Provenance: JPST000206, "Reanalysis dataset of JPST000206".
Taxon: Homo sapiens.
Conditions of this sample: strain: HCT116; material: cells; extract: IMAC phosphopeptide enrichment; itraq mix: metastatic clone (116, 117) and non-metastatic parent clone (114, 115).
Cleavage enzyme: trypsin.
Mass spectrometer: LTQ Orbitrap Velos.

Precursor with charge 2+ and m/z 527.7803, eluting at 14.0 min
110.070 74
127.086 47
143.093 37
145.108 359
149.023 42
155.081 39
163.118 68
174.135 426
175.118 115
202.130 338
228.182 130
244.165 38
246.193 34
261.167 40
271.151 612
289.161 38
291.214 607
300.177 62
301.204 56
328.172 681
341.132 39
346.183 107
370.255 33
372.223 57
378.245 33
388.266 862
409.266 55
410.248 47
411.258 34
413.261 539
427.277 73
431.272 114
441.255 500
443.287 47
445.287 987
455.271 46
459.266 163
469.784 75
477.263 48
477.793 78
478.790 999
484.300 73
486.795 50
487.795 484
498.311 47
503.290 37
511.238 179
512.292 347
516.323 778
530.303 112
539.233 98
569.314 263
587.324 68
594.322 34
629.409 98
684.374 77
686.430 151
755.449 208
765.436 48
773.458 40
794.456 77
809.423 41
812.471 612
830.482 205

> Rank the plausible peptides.
[+144.1021]-GS[+79.9663]GLAGPK[+144.1021] [99%]

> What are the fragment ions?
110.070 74 unknown
127.086 47 int GP-CO
143.093 37 unknown
145.108 359 tag ion
149.023 42 unknown
155.081 39 int GP
163.118 68 unknown
174.135 426 a1
175.118 115 unknown
202.130 338 b1
228.182 130 unknown
244.165 38 unknown
246.193 34 unknown
261.167 40 unknown
271.151 612 b2-H3PO4
289.161 38 unknown
291.214 607 y1
300.177 62 unknown
301.204 56 unknown
328.172 681 b3-H3PO4
341.132 39 a2
346.183 107 unknown
370.255 33 y2-H2O
372.223 57 unknown
378.245 33 unknown
388.266 862 y2
409.266 55 unknown
410.248 47 unknown
411.258 34 unknown
413.261 539 unknown
427.277 73 y3-H2O
431.272 114 unknown
441.255 500 b4-H3PO4
443.287 47 unknown
445.287 987 y3
455.271 46 unknown
459.266 163 unknown
469.784 75 unknown
477.263 48 unknown
477.793 78 unknown
478.790 999 parent-H3PO4++
484.300 73 unknown
486.795 50 unknown
487.795 484 unknown
498.311 47 y4-H2O
503.290 37 unknown
511.238 179 a4
512.292 347 b5-H3PO4
516.323 778 y4
530.303 112 unknown
539.233 98 b4
569.314 263 b6-H3PO4
587.324 68 unknown
594.322 34 unknown
629.409 98 y5
684.374 77 unknown
686.430 151 y6
755.449 208 y7-H3PO4
765.436 48 unknown
773.458 40 unknown
794.456 77 unknown
809.423 41 unknown
812.471 612 unknown
830.482 205 unknown

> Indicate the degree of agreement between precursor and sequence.
We calculate m/z 527.7804, so the error is -0.3 ppm.

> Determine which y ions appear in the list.
y1, y2, y3, y4, y5 and y6.